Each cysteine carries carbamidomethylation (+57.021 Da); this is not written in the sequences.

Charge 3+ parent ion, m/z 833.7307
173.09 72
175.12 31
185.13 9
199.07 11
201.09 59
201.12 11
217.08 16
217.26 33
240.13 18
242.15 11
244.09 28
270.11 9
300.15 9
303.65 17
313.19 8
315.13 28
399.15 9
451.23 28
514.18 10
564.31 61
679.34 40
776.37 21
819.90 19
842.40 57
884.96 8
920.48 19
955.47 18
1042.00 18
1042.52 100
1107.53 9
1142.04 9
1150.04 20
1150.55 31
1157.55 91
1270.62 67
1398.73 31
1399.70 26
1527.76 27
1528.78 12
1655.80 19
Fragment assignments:
175.12	y1 +R
451.23	y3 +FE
564.31	y4 +I
679.34	y5 +D
842.40	y6 +Y
955.47	y7 +L
1042.52	y8 +S
1157.55	y9 +D
1270.62	y10 +I
1398.73	y11 +K
1527.76	y12 +E
1655.80	y13 +Q
884.96	y14++ +I
920.48	y15++ +A
1042.00	y17++ +NE
1150.04	y19++ +SE
201.09	b2 +AE
819.90	y13-NH3++
270.11	b3-H2O
399.15	b4-H2O
514.18	b5-NH3
173.09	a2
185.13	AI internal
199.07	ES-H2O internal
201.12	SL internal
217.08	ES internal
242.15	IQ internal
244.09	EN internal
313.19	AIQ internal
315.13	NEA internal
First choice: AESENEAIQEKIDSLYDIFER
Certainty: 0.99
Molecular formula: C108H167N27O41
Monoisotopic mass: 2498.1813 Da
Precursor error: -4.4 ppm
Intensity explained: 84%
Bonds covered: 16 of 20
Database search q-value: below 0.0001
Taxon: Streptococcus mutans
Order not fixed by the main ion series: A1-E2, S3-E4, N5-E6, F19-E20

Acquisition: In terms of species, the sample is from Streptococcus mutans serotype C. The digestion used trypsin. Data acquired on Q Exactive HF.